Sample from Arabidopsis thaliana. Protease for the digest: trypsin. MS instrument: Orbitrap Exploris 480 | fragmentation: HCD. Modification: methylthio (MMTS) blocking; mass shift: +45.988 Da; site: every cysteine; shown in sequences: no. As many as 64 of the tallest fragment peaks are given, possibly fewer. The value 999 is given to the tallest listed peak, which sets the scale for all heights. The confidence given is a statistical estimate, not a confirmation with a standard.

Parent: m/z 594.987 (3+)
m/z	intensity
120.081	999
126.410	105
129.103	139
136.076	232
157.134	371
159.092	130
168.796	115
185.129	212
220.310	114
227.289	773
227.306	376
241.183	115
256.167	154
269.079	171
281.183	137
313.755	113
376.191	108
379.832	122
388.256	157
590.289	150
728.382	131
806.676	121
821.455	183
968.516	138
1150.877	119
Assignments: y3+ = 388.26 | y7+ = 821.46 | y8+ = 968.52 | b2+ = 185.13 | b3+ = 256.17 | y1-H2O+ = 129.10 | a2+ = 157.13 | imm F = 120.08 | imm Y = 136.08
Potential peptides:
* ALALMTDVFGNYVIQK	90%
Modified residues: none; Calculated monoisotopic mass: 1781.9386 Da; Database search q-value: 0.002; Residues whose order the peaks leave open: A1-L2, L4-V8, G10-V13, I14-K16